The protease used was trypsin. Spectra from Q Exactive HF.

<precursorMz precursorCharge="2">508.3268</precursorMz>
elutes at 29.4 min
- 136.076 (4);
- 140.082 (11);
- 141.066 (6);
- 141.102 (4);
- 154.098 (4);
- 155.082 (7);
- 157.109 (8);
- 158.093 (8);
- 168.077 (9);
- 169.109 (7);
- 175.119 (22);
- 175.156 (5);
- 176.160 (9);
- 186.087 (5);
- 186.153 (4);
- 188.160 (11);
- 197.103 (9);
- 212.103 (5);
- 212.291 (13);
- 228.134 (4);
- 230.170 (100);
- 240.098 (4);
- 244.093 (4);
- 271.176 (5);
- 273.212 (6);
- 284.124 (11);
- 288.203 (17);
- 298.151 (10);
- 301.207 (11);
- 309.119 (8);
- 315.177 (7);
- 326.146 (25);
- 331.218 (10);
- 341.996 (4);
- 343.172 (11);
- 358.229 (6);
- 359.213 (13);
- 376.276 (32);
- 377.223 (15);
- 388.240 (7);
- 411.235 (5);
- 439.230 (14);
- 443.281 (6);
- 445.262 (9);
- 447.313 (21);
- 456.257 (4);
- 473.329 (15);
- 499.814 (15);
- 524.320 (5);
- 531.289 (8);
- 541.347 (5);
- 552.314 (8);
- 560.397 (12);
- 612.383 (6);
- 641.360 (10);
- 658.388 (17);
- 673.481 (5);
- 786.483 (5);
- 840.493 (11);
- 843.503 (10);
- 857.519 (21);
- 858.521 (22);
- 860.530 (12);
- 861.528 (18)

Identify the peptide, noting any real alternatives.
RGEIIAK[TMT6plex]
Reliability: probable

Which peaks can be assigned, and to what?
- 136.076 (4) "?";
- 140.082 (11) "?";
- 141.066 (6) "?";
- 141.102 (4) "?";
- 154.098 (4) "?";
- 155.082 (7) "?";
- 157.109 (8) "?";
- 158.093 (8) "?";
- 168.077 (9) "?";
- 169.109 (7) "?";
- 175.119 (22) "?";
- 175.156 (5) "?";
- 176.160 (9) "?";
- 186.087 (5) "?";
- 186.153 (4) "?";
- 188.160 (11) "?";
- 197.103 (9) "b2-NH3";
- 212.103 (5) "?";
- 212.291 (13) "?";
- 228.134 (4) "?";
- 230.170 (100) "cleaved tag";
- 240.098 (4) "?";
- 244.093 (4) "?";
- 271.176 (5) "?";
- 273.212 (6) "?";
- 284.124 (11) "?";
- 288.203 (17) "?";
- 298.151 (10) "?";
- 301.207 (11) "?";
- 309.119 (8) "?";
- 315.177 (7) "a3";
- 326.146 (25) "b3-NH3";
- 331.218 (10) "?";
- 341.996 (4) "?";
- 343.172 (11) "b3";
- 358.229 (6) "?";
- 359.213 (13) "?";
- 376.276 (32) "y1";
- 377.223 (15) "?";
- 388.240 (7) "?";
- 411.235 (5) "?";
- 439.230 (14) "b4-NH3";
- 443.281 (6) "?";
- 445.262 (9) "?";
- 447.313 (21) "y2";
- 456.257 (4) "b4";
- 473.329 (15) "?";
- 499.814 (15) "parent-NH3 2+";
- 524.320 (5) "?";
- 531.289 (8) "?";
- 541.347 (5) "?";
- 552.314 (8) "b5-NH3";
- 560.397 (12) "y3";
- 612.383 (6) "?";
- 641.360 (10) "?";
- 658.388 (17) "?";
- 673.481 (5) "y4";
- 786.483 (5) "?";
- 840.493 (11) "?";
- 843.503 (10) "?";
- 857.519 (21) "?";
- 858.521 (22) "?";
- 860.530 (12) "?";
- 861.528 (18) "?"